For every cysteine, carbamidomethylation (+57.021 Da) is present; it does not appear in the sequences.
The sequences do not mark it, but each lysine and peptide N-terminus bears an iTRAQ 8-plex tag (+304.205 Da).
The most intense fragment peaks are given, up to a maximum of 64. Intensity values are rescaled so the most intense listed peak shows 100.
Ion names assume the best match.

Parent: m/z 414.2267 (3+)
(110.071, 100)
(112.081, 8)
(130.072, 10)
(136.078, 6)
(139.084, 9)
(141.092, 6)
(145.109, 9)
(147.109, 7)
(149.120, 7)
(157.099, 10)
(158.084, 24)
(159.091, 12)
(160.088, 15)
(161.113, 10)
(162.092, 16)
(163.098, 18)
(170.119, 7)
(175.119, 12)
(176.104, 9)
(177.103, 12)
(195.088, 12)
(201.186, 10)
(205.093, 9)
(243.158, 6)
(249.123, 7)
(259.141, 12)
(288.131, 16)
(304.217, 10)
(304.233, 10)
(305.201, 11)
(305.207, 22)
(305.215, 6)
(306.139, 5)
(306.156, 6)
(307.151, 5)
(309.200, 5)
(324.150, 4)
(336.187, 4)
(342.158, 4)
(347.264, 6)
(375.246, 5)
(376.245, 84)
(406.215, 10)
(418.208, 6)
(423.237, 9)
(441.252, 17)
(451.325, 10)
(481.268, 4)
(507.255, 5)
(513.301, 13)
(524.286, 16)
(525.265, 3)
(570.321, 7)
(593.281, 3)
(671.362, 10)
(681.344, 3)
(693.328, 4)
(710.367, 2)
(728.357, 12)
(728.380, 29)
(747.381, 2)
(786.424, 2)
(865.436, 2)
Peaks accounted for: {"110.071": "imm. H", "376.245": "b1", "728.380": "y6", "524.286": "y4", "513.301": "b2", "175.119": "y1", "195.088": "internal HG", "259.141": "y2-NH3", "671.362": "y5", "130.072": "y2-NH3²⁺", "406.215": "y3-NH3", "423.237": "y3", "249.123": "internal FT", "570.321": "b3", "305.215": "cleaved tag", "507.255": "y4-NH3", "342.158": "internal HGF", "710.367": "y6-H2O", "865.436": "y7"}
Putative peptide: AHGFTFTR [99%]
Chemical formula: C50[13C]7H85N16[15N]O14
Calculated mass: 1239.6667 Da
Mass error: -6.8 ppm
Matched intensity: 48%
Bonds covered: 6 of 7
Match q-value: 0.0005
Protein match: Pyruvate dehydrogenase E1 component subunit alpha (PDHA1, A0ABI7VXN4)
Residues: 127-134
Protein's organism: Felis catus

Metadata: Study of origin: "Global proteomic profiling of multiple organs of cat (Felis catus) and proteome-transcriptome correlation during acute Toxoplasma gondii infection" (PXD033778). Species: Felis catus. Digestion of the proteins employed trypsin. Instrument | TripleTOF 5600.